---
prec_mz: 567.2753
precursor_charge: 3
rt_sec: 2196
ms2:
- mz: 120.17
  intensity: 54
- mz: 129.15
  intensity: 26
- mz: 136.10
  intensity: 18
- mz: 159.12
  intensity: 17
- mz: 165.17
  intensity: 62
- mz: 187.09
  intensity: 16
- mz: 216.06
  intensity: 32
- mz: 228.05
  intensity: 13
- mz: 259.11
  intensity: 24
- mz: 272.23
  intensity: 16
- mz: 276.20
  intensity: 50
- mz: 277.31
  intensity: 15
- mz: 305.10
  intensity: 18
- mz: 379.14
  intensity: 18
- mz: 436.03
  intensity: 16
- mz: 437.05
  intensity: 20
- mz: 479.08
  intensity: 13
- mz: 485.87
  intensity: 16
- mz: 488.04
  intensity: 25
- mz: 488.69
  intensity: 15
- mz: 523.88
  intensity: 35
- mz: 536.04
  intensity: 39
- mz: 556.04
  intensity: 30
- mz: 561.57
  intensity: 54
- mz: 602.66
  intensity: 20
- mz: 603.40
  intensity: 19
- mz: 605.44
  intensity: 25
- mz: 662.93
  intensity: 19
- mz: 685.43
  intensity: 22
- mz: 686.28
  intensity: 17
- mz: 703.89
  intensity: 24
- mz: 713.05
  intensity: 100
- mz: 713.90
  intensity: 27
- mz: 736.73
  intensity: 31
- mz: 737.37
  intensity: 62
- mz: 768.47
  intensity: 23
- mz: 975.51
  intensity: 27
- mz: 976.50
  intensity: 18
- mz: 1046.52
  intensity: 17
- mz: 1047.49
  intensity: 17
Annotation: {"713.05": "y13^2", "561.57": "precursor-H2O^3", "120.17": "imm F", "276.20": "b2", "523.88": "y10^2", "975.51": "y9", "129.15": "y1-H2O", "605.44": "y11^2", "259.11": "b2-NH3", "703.89": "y13-H2O^2", "305.10": "y3", "136.10": "imm Y", "976.50": "y9 iso1", "1046.52": "y10", "187.09": "y2-NH3", "488.69": "y9^2"}
Putative IDs:
1) FQTNYASTTHLMTGK (prob. 0.99)
Modifications: none | Calculated mass: 1698.8036 Da | Bond coverage: 5 of 14 | Protein match: Bridge-like lipid transfer protein family member 1 (Bltp1, A2AAE1) | Neutral mass: 1698.804 Da | Residues whose order the peaks leave open: F1-Q2, T3-N4, S7-M12, T13-K15

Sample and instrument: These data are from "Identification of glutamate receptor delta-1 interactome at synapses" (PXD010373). Sample organism: Mus musculus. Experimental condition: strain: Swiss; material: brain synaptic membrane fraction; time: postnatal day 15; extract: immunoprecipitation, on-bead tryptic digest. Cleaved with trypsin. The instrument in this experiment was Orbitrap Fusion Lumos; ions were fragmented by HCD. Fragment masses are of low resolution, good to about 0.5 m/z.